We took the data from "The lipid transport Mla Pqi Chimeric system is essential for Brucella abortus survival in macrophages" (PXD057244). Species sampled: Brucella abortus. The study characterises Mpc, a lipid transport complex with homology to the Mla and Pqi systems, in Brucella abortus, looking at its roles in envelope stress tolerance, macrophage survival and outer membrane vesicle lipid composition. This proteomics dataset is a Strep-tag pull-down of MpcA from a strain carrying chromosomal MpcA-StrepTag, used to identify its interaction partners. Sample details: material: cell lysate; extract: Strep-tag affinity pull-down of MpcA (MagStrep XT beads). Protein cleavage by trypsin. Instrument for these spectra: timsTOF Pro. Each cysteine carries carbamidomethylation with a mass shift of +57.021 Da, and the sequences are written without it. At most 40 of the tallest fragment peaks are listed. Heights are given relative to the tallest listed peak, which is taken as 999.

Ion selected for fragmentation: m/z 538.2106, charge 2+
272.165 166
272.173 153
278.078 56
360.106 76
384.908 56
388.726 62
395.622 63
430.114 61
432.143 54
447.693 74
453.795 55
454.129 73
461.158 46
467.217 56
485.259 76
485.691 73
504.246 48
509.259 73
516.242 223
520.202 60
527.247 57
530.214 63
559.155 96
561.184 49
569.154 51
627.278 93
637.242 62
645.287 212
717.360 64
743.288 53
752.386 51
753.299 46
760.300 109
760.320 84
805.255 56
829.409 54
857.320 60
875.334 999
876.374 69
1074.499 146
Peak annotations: 272.173 = y2, 360.106 = int. EDD, 516.242 = y4, 627.278 = y5-H2O, 645.287 = y5, 743.288 = y6-NH3, 760.320 = y6, 857.320 = y7-H2O, 875.334 = y7
What it could be:
- AEDDEDEPR: 0.99
PTMs: none
Mass error: -3.3 ppm
Intensity explained: 48%
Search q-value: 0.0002
Measured neutral mass: 1074.407 Da
Order taken from the database: A1-E2, D6-E7, P8-R9